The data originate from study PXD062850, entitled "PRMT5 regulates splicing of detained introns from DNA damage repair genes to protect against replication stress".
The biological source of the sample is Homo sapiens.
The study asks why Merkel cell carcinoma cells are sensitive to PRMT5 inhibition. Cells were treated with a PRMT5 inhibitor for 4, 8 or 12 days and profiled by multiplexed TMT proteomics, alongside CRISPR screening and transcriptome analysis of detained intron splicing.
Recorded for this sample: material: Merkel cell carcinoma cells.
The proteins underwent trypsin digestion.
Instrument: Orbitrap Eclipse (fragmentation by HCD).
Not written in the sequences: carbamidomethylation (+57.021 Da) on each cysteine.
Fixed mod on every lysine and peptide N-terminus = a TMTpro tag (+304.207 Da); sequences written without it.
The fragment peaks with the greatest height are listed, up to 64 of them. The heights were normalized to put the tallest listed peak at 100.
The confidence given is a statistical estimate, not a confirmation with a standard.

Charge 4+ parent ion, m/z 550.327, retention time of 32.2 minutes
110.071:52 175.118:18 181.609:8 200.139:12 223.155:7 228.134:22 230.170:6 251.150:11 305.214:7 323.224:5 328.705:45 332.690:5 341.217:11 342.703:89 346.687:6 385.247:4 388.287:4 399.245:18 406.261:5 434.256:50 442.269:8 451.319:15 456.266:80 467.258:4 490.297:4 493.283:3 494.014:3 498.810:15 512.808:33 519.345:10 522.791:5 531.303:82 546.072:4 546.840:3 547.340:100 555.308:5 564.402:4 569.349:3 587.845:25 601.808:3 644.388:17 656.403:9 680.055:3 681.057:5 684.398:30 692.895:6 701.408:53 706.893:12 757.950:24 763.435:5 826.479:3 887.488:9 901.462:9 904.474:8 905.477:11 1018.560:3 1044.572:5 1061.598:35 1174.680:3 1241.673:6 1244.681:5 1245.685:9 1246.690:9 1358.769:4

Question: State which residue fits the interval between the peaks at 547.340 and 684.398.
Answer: Delta = 137.058; match: histidine (H) (residue mass 137.059).

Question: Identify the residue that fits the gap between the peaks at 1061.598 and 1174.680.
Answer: Subtraction gives 113.082, which matches the residue mass of leucine or isoleucine (L/I) (113.084).

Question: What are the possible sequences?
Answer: ELHINLIPNKQDR (prob. 99%)

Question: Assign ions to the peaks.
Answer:
- y1, 175.118
- y6, 1061.598
- y6²⁺, 531.303
- y7, 1174.680
- y7²⁺, 587.845
- y8²⁺, 644.388
- y9²⁺, 701.408
- y10²⁺, 757.950
- y11²⁺, 826.479
- b1, 434.256
- b2, 547.340
- b3, 684.398
- b3²⁺, 342.703
- b4²⁺, 399.245
- b5²⁺, 456.266
- b6²⁺, 512.808
- b7²⁺, 569.349
- y6-NH3, 1044.572
- y6-NH3²⁺, 522.791
- y9-NH3²⁺, 692.895
- a1, 406.261
- a2, 519.345
- a3, 656.403
- prec-NH3⁴⁺, 546.072
- internal-IN-CO, 200.139
- internal-LH-CO, 223.155
- internal-IN, 228.134
- internal-LH, 251.150
- internal-INL, 341.217
- internal-PNKQD, 887.488
- immonium H, 110.071
- intact tag, 305.214

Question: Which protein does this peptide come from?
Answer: Heat shock protein HSP 90-alpha (HSP90AA1, P07900), residues 75 to 87.